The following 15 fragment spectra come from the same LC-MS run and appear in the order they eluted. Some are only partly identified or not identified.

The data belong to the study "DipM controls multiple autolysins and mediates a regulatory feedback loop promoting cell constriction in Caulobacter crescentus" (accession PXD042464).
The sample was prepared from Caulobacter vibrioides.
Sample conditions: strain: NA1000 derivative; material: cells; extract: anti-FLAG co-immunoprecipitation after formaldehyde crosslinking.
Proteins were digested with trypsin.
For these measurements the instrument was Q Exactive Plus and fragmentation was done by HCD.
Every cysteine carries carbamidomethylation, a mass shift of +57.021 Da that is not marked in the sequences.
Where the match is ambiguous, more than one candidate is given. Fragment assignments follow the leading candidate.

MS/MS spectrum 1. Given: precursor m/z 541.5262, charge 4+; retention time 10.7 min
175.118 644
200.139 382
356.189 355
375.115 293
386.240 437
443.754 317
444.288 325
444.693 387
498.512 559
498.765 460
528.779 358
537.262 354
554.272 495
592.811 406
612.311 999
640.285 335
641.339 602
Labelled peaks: 175.12 (y1), 356.19 (y6-NH3++), 498.51 (y17++++), 498.77 (y17++++ isotope), 528.78 (y9++), 537.26 (p-NH3++++), 554.27 (b5), 592.81 (y10++), 612.31 (y16+++), 640.29 (b12++), 641.34 (y11++)
Plausible peptides:
- GDRPQGDRPQGDRPQQTVR (high)
Chemical formula: C86H143N35O31; Backbone bonds with an ion: 8 of 18; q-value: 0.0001; Taxon: Caulobacter vibrioides; Residues the ladder does not order: G1-D2, P4-Q5, G6-R8, G11-D12, R13-V18

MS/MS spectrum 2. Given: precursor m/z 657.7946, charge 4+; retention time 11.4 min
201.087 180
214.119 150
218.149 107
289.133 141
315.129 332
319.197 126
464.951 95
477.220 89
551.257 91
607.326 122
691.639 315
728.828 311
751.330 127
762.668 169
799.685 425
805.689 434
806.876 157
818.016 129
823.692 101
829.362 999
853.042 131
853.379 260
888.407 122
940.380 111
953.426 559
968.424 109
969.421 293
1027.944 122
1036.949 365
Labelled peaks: 201.09 (int. AE), 214.12 (b3), 218.15 (y2), 289.13 (int. CK), 315.13 (int. AEN), 319.20 (y3), 477.22 (y9++), 607.33 (y5), 691.64 (y18+++), 728.83 (y13++), 762.67 (y20+++), 805.69 (y21+++), 806.88 (y15++), 829.36 (y22+++), 853.04 (y23+++), 853.38 (y23+++ isotope), 888.41 (y16++), 953.43 (y9), 968.42 (y17++), 1027.94 (y18-H2O++), 1036.95 (y18++)
Plausible peptides:
- AAAENVHCYGVNTCKGSSDCKTAK (very high)
Chemical formula: C105H170N34O39S3; Backbone bonds with an ion: 13 of 23; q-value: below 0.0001; Taxon: Caulobacter vibrioides; Residues the ladder does not order: N5-V6, G10-V11, N12-K15, G16-D19, C20-K21, A23-K24

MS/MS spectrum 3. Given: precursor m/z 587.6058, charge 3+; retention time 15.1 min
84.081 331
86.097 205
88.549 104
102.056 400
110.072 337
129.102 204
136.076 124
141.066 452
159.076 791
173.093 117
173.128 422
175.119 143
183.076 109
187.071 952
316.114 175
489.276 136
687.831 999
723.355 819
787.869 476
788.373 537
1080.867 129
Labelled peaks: 86.10 (immonium L/I), 102.06 (immonium E), 159.08 (a2), 175.12 (y1), 187.07 (b2), 316.11 (b3), 489.28 (y5), 687.83 (y13++), 723.36 (y14++), 787.87 (y15++), 788.37 (y15++ isotope)
Plausible peptides:
- GEEAGGEIEREDVASGR (high)
Chemical formula: C69H113N23O31; Backbone bonds with an ion: 5 of 16; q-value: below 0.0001; Taxon: Caulobacter vibrioides; Residues the ladder does not order: G1-E2, G5-D12, V13-G16

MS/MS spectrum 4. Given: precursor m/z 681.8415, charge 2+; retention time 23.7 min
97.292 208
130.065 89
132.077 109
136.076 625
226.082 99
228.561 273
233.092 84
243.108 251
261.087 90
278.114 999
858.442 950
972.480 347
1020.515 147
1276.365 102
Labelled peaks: 136.08 (immonium Y), 261.09 (b2-NH3), 278.11 (b2), 858.44 (y8), 972.48 (y9)
Plausible peptides:
- YNINPSNTGNLR (high)
Chemical formula: C57H91N19O20; Backbone bonds with an ion: 3 of 11; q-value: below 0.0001; Taxon: Caulobacter vibrioides; Residues the ladder does not order: Y1-N2, P5-R12

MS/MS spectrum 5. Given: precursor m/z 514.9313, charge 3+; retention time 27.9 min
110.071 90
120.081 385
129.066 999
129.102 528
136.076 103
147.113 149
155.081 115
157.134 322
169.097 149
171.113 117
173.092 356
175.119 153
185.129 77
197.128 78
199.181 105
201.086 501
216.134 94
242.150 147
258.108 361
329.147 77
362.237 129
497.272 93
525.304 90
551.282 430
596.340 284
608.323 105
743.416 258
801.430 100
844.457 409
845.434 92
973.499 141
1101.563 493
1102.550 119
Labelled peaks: 120.08 (immonium F), 129.07 (b2), 129.10 (y1-H2O), 136.08 (immonium Y), 147.11 (y1), 157.13 (int. AL-CO), 171.11 (int. LG), 173.09 (int. AE-CO), 185.13 (int. AL), 201.09 (int. AE), 216.13 (int. SK), 242.15 (int. ALG), 258.11 (b3), 329.15 (b4), 362.24 (y3), 525.30 (y4), 551.28 (y10++), 596.34 (y5), 743.42 (y6), 844.46 (y7), 973.50 (y8), 1101.56 (y10)
Plausible peptides:
- GAEALGAETFAYSKK (very high)
Chemical formula: C69H107N17O23; Backbone bonds with an ion: 11 of 14; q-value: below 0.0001; Taxon: Caulobacter vibrioides; Residues the ladder does not order: G1-A2, G6-A7, S13-K14

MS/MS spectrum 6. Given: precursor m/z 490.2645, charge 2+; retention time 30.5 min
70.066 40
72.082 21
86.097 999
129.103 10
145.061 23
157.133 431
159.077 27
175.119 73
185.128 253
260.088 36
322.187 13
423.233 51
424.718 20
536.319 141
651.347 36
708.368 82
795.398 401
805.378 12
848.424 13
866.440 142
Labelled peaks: 86.10 (immonium L/I), 145.06 (int. SG), 157.13 (a2), 159.08 (int. AS), 175.12 (y1), 185.13 (b2), 260.09 (int. SGD), 322.19 (y2), 423.23 (y3), 424.72 (y8-H2O++), 536.32 (y4), 651.35 (y5), 708.37 (y6), 795.40 (y7), 848.42 (y8-H2O), 866.44 (y8)
Plausible peptides:
- LASGDLTFR (very high)
Chemical formula: C43H70N12O14; Backbone bonds with an ion: 8 of 8; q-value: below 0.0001; Taxon: Caulobacter vibrioides; Residues the ladder does not order: none

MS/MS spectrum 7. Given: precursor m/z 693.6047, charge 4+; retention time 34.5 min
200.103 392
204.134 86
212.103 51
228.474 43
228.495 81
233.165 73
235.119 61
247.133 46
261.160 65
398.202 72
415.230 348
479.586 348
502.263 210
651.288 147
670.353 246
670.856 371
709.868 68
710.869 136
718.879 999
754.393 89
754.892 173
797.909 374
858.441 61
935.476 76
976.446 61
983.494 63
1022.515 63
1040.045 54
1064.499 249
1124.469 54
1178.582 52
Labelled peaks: 200.10 (b2), 204.13 (y2), 212.10 (int. PN), 235.12 (int. PH), 398.20 (y4-NH3), 415.23 (y4), 479.59 (y14+++), 502.26 (y5), 670.35 (y13++), 670.86 (y13++ isotope), 709.87 (y14-H2O++), 718.88 (y14++), 754.39 (y15++), 797.91 (y16++), 983.49 (y19++), 1040.05 (y20++), 1064.50 (b10)
Plausible peptides:
- AQASPHTIEELSAPPVDRDAALSPNGK (high)
Chemical formula: C118H191N35O42; Backbone bonds with an ion: 11 of 26; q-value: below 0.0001; Taxon: Caulobacter vibrioides; Residues the ladder does not order: A1-Q2, A3-T7, P15-L22, P24-N25, G26-K27

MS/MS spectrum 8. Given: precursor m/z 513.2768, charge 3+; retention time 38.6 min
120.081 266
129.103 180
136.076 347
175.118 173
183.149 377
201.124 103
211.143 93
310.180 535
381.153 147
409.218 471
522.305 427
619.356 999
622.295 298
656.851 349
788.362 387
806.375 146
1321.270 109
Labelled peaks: 120.08 (immonium F), 175.12 (y1), 183.15 (int. IP-CO), 201.12 (int. SI), 211.14 (int. IP), 310.18 (y5++), 381.15 (int. AHGD), 409.22 (y3), 522.31 (y4), 619.36 (y5), 622.30 (b6), 788.36 (b8-H2O), 806.38 (b8)
Plausible peptides:
- LQAHGDPSIPISFR (high)
Chemical formula: C69H108N20O20; Backbone bonds with an ion: 6 of 13; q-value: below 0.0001; Taxon: Caulobacter vibrioides; Residues the ladder does not order: L1-D6, P7-S8, S12-F13

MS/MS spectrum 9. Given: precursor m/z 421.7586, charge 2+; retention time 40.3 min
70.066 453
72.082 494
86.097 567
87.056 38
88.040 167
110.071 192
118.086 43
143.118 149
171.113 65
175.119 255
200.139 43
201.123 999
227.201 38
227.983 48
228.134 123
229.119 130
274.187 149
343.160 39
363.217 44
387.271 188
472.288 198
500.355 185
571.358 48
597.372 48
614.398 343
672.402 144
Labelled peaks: 72.08 (immonium V), 86.10 (immonium L/I), 87.06 (immonium N), 88.04 (a1), 175.12 (y1), 200.14 (int. LN-CO), 201.12 (a2), 228.13 (int. LN), 229.12 (b2), 274.19 (y2), 343.16 (b3), 387.27 (y3), 500.36 (y4), 597.37 (y5-NH3), 614.40 (y5)
Plausible peptides:
- DLNLIVR (very high)
Chemical formula: C37H67N11O11; Backbone bonds with an ion: 5 of 6; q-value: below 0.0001; Taxon: Caulobacter vibrioides; Residues the ladder does not order: D1-L2

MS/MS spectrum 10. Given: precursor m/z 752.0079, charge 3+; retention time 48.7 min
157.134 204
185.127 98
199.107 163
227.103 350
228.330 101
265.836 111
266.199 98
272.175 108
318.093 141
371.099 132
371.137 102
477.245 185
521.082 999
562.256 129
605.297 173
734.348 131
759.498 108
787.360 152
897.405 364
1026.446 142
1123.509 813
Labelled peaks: 157.13 (a2), 185.13 (b2), 199.11 (int. PE-CO), 227.10 (int. PE), 318.09 (int. SDD), 477.25 (y5), 562.26 (y10++), 605.30 (y6), 734.35 (y7), 787.36 (b7), 897.41 (y8), 1026.45 (y9), 1123.51 (y10)
Plausible peptides:
- ALSDDVWICAPEYEQSGASR (high)
Chemical formula: C96H144N26O35S; Backbone bonds with an ion: 8 of 19; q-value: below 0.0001; Taxon: Caulobacter vibrioides; Residues the ladder does not order: A1-L2, S3-W7, I8-A10, S16-R20

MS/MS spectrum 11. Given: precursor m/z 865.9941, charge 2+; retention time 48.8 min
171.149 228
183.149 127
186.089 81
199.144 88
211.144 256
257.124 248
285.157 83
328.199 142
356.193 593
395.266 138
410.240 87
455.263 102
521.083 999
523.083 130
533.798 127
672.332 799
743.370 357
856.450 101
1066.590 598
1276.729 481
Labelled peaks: 171.15 (a2), 183.15 (int. PL-CO), 186.09 (int. AN), 199.14 (b2), 211.14 (int. PL), 257.12 (int. AGGA), 285.16 (int. VAGG), 395.27 (int. PLIA), 455.26 (b6), 533.80 (y10++), 672.33 (y6), 743.37 (y7), 856.45 (y8), 1066.59 (y10), 1276.73 (y12)
Plausible peptides:
- VVAGGAPLPLIAPANDQK (high)
Chemical formula: C78H131N21O23; Backbone bonds with an ion: 6 of 17; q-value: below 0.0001; Taxon: Caulobacter vibrioides; Residues the ladder does not order: A3-A6, P7-L8, P9-L10, P13-K18

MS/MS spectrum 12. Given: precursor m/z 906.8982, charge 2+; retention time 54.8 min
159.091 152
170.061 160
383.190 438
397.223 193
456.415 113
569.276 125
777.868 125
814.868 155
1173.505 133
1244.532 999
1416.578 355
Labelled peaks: 159.09 (immonium W), 383.19 (int. PIGD), 397.22 (b3), 569.28 (b5), 1173.51 (b11), 1244.53 (y11), 1416.58 (y13)
Plausible peptides:
- WPIGDPSSEGFTFCGR (low)

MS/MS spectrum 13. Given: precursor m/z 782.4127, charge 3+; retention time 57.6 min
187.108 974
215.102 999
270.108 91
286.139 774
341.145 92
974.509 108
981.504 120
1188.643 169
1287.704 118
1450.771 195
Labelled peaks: 187.11 (a2), 215.10 (b2), 270.11 (int. GPD), 286.14 (b3), 341.15 (int. PDGA), 974.51 (y9), 1188.64 (y11), 1287.70 (y12), 1450.77 (y13)
Plausible peptides:
- DVAVGPDGAIYVLTDEGDGKLIK (high)
Chemical formula: C104H169N25O36; Backbone bonds with an ion: 6 of 22; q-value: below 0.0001; Taxon: Caulobacter vibrioides; Residues the ladder does not order: D1-V2, V4-I10, L13-T14, D15-K23

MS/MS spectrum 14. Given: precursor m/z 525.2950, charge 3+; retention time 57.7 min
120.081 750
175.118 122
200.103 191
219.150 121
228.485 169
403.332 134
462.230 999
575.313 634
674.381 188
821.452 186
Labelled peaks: 120.08 (immonium F), 175.12 (y1), 200.10 (b2), 462.23 (y4), 575.31 (y5), 674.38 (y6), 821.45 (y7)
Plausible peptides:
- AQALAAGGLFVLGTER (high)
Chemical formula: C70H116N20O21; Backbone bonds with an ion: 6 of 15; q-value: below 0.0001; Taxon: Caulobacter vibrioides; Residues the ladder does not order: A1-Q2, A3-L9, G13-E15

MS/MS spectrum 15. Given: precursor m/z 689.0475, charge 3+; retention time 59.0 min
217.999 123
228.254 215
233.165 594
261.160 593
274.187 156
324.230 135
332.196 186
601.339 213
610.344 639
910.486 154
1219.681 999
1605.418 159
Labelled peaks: 233.17 (a2), 261.16 (b2), 274.19 (y2), 332.20 (b3), 610.34 (y11++), 1219.68 (y11)
Plausible peptides:
- IFAAMNVVPVLTAHPTEVR (high)
Chemical formula: C94H153N25O25S; Backbone bonds with an ion: 4 of 18; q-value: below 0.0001; Taxon: Caulobacter vibrioides; Residues the ladder does not order: I1-F2, A4-V8, P9-E17, V18-R19